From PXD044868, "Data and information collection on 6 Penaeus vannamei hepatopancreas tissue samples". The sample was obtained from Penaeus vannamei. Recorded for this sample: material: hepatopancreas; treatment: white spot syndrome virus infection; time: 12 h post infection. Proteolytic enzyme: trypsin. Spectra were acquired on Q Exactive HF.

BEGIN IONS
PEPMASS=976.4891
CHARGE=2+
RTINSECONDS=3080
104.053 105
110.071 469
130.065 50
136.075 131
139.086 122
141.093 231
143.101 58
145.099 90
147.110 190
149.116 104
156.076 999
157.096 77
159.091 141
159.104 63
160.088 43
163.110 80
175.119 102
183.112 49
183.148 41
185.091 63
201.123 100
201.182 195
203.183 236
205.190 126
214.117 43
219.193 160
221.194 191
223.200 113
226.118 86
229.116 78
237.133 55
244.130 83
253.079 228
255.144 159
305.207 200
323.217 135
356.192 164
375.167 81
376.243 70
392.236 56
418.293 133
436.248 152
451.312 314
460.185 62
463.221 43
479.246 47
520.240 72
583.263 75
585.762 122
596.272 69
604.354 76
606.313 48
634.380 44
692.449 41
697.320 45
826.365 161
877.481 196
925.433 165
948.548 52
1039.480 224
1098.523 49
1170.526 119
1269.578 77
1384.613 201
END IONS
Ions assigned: 156.076 is y1 +H, 255.144 is y2 +V, 356.192 is y3 +T, 436.248 is b1 +[+304.2054]-M, 596.272 is b2 +C[+57.0215], 697.320 is b3 +T, 826.365 is b4 +E, 925.433 is b5 +V, 1039.480 is b6 +N, 1170.526 is b7 +M, 1269.578 is b8 +V, 1384.613 is b9 +D, 237.133 is y2-H2O, 460.185 is int NMVD, 104.053 is imm. M, 110.071 is imm. H
Peptide: [+304.2054]-MC[+57.0215]TEVNMVDLVTVH
Estimated confidence: 99%
Lower-ranked matches: none
Modifications: an iTRAQ 8-plex tag on the N-terminus and carbamidomethylation on C2; Chemical formula: C75[13C]7H138N21[15N]O26S3; Monoisotopic mass: 1950.9520 Da; Explained intensity: 39%; Backbone bonds with an ion: 12 of 13; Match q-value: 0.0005; From protein: Angiotensin-converting enzyme (C7M84_002895, A0A3R7PPB7); Peptide ends: one end was not made by the enzyme